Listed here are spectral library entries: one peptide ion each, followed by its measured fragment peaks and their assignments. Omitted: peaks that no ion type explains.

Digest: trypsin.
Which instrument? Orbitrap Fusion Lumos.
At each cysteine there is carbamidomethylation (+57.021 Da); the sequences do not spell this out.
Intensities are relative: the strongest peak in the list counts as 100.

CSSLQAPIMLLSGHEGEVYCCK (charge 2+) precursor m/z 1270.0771
317.091 [100.0] b3-18
335.101 [89.2] b3
1325.529 [76.8] y11
630.238 [70.1] y4
1892.859 [63.9] y16
915.366 [61.8] y7
1238.495 [57.5] y10
467.173 [55.8] y3
1044.414 [54.3] y8
248.069 [53.2] b2
430.176 [47.6] b4-18
1438.603 [45.9] y12
307.143 [45.2] y2
729.304 [44.3] y5
1181.471 [37.0] y9
576.247 [35.6] b5
1551.671 [33.9] y13
647.277 [33.3] b6
448.185 [28.4] b4
342.182 [23.9] int PIM
455.269 [23.8] int PIML
133.043 [21.7] a1
211.144 [19.5] int PI
183.149 [15.5] int PI-28
946.942 [14.6] y16^2
220.075 [13.6] a2
ID confidence: 0.99

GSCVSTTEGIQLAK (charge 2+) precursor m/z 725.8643
1047.565 [100.0] y10
287.081 [50.0] b3-18
133.043 [41.4] Imm-C(cam)
305.091 [33.2] b3
960.534 [29.0] y9
859.484 [23.5] y8
459.292 [20.7] y4
232.111 [20.1] int CV-28
1146.632 [19.9] y11
629.393 [18.2] y6
758.441 [14.3] y7
218.149 [9.6] y2
331.235 [8.8] y3
147.113 [8.5] y1
442.269 [7.7] y4-17
717.347 [5.0] p-17^2
260.107 [4.8] int CV
572.377 [4.5] y5
130.086 [4.2] y1-17
441.281 [4.2] y4-18
129.102 [3.6] y1-18
299.170 [3.2] int GIQ
242.151 [3.0] int IQ
ID confidence: 0.99